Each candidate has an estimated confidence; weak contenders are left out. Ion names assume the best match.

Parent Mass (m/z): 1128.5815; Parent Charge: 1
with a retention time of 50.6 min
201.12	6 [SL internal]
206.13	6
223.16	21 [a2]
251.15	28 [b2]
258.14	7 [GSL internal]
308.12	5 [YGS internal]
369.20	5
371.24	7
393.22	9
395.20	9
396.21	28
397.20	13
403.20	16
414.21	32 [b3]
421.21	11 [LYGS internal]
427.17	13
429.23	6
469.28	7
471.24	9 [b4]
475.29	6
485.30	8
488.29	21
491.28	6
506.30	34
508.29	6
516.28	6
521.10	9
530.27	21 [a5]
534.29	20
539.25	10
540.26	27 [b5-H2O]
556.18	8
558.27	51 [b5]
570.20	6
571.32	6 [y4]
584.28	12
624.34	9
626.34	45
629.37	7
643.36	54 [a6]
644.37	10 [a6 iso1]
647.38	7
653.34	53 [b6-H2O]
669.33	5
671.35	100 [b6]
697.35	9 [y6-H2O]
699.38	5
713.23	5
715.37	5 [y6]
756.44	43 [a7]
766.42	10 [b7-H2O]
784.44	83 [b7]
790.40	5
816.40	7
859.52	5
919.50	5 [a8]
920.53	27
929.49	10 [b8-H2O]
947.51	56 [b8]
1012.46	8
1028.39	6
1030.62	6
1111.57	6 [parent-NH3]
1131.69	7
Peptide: HLYGSLLYY (almost certain)
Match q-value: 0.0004
Protein's organism: Homo sapiens
Stretches of unproven order: H1-L2

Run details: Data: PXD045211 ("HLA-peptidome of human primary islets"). The sample was obtained from Homo sapiens. Sample conditions: material: pancreatic islets; clinical group: non-diabetic donor; treatment: none (untreated); extract: HLA class I-bound peptides (W6/32 immunoprecipitation). Take into account that no protease digestion was applied to these peptides. MS instrument: timsTOF SCP.